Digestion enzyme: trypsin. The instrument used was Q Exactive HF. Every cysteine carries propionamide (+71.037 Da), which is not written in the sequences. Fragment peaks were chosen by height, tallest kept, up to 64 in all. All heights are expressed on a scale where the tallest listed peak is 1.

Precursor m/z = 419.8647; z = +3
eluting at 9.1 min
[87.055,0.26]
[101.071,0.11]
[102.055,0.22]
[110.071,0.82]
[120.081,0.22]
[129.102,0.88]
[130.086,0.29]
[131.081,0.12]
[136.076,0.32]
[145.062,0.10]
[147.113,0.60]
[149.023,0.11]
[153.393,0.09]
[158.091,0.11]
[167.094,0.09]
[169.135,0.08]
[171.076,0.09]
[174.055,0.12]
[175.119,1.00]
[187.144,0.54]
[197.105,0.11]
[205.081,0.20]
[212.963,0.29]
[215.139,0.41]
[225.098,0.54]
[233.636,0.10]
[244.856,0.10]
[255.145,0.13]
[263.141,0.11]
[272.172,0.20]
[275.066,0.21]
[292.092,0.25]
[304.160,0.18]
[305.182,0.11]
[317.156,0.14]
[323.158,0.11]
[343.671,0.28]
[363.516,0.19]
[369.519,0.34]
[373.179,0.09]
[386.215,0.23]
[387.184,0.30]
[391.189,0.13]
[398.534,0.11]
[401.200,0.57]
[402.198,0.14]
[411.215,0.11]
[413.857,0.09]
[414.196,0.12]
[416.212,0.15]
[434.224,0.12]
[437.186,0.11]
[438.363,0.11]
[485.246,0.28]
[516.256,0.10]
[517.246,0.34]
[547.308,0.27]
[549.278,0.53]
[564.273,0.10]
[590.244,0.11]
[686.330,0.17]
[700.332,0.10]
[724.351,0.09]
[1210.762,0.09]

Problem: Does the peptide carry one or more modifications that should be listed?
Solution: Yes, modified as follows: oxidation on M4.

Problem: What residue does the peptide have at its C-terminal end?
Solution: Arginine, written R.

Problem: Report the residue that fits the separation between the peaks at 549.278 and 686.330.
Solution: Here the gap is 137.052, a match for histidine (H) with its residue mass of 137.059.

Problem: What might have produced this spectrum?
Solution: SHSM(ox)IHYNPR
Chance of being right: 99%
Other contenders: n/a

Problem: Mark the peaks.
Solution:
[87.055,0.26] immonium N
[101.071,0.11] ?
[102.055,0.22] ?
[110.071,0.82] immonium H
[120.081,0.22] ?
[129.102,0.88] ?
[130.086,0.29] ?
[131.081,0.12] ?
[136.076,0.32] immonium Y
[145.062,0.10] ?
[147.113,0.60] ?
[149.023,0.11] ?
[153.393,0.09] ?
[158.091,0.11] y1-NH3
[167.094,0.09] ?
[169.135,0.08] ?
[171.076,0.09] ?
[174.055,0.12] ?
[175.119,1.00] y1
[187.144,0.54] ?
[197.105,0.11] a2
[205.081,0.20] ?
[212.963,0.29] ?
[215.139,0.41] ?
[225.098,0.54] b2
[233.636,0.10] ?
[244.856,0.10] ?
[255.145,0.13] y2-NH3
[263.141,0.11] ?
[272.172,0.20] y2
[275.066,0.21] ?
[292.092,0.25] ?
[304.160,0.18] ?
[305.182,0.11] ?
[317.156,0.14] ?
[323.158,0.11] ?
[343.671,0.28] y5^2
[363.516,0.19] ?
[369.519,0.34] ?
[373.179,0.09] ?
[386.215,0.23] y3
[387.184,0.30] ?
[391.189,0.13] ?
[398.534,0.11] prec-CH4SO^3
[401.200,0.57] ?
[402.198,0.14] ?
[411.215,0.11] ?
[413.857,0.09] prec-H2O^3
[414.196,0.12] ?
[416.212,0.15] ?
[434.224,0.12] ?
[437.186,0.11] ?
[438.363,0.11] ?
[485.246,0.28] y8-CH4SO^2
[516.256,0.10] ?
[517.246,0.34] y8^2
[547.308,0.27] ?
[549.278,0.53] y4
[564.273,0.10] ?
[590.244,0.11] ?
[686.330,0.17] y5
[700.332,0.10] ?
[724.351,0.09] ?
[1210.762,0.09] ?

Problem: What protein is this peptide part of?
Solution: Olfactomedin like 1 (OLFML1, F1N583), residues 367 to 376.

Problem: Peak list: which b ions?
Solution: b2.